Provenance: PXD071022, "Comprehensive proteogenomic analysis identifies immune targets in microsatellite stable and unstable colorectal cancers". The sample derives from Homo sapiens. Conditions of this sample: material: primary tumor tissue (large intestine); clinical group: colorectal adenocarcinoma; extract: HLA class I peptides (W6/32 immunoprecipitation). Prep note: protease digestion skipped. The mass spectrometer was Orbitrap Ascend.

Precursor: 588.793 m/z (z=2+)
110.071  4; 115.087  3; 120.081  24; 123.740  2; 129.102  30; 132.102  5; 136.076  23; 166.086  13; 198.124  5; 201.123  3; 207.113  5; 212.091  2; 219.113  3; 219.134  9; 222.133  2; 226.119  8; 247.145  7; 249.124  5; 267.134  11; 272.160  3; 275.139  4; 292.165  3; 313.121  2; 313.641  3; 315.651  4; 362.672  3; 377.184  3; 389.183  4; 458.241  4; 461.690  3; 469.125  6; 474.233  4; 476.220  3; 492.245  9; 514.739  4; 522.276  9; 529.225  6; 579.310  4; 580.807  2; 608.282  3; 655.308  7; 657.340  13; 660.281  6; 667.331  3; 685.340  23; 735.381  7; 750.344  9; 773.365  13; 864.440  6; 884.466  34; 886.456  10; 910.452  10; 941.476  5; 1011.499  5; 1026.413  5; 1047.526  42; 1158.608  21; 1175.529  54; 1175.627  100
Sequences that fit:
#1 KYMVYPQTF (99%)
Formula: C57H81N11O14S
Matched intensity: 28%
Bond coverage: 5 of 8
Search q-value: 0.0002
Protein's organism: Homo sapiens
Precursor neutral mass: 1175.571 Da
Stretches of unproven order: K1-Y2, M3-V4, P6-Q7
Interpreted peaks: 120.081: F immonium, 136.076: Y immonium, 166.086: y1, 249.124: y2-H2O, 267.134: y2, 275.139: b2-NH3, 292.165: b2, 377.184: y3-H2O, 389.183: internal-YPQ, 474.233: y4-H2O, 492.245: y4, 522.276: b4, 655.308: y5, 657.340: a5, 667.331: b5-H2O, 685.340: b5, 910.452: b7, 1011.499: b8